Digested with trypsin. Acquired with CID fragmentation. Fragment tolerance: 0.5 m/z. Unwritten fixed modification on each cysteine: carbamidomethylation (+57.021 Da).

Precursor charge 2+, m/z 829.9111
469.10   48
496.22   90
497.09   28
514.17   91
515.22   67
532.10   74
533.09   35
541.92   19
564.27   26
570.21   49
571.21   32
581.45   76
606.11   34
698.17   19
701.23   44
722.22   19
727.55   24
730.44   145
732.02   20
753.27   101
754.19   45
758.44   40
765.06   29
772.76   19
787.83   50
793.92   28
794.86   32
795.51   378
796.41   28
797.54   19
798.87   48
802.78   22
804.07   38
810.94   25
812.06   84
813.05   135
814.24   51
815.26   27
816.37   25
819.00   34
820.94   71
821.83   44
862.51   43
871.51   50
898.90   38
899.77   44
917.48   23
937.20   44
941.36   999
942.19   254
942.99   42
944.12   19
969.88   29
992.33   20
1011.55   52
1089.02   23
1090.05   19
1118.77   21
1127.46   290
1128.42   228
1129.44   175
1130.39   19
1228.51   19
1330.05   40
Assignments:
* 469.10 = y_3 +FFR
* 570.21 = y_4 +T
* 701.23 = y_5 +M
* 1127.46 = y_9
* 564.27 = y_9^2+
* 532.10 = b_5
* 514.17 = b_5-H2O
* 941.36 = b_9-NH3
* 533.09 = b_5 isotope
* 942.19 = b_9-NH3 isotope
* 1128.42 = y_9 isotope
Sequence: TVETTPSELMTFFR [almost certain]
Modifications: none
Elemental formula: C74H115N17O24S
Intensity explained: 44%
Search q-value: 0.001
Observed mass: 1657.808 Da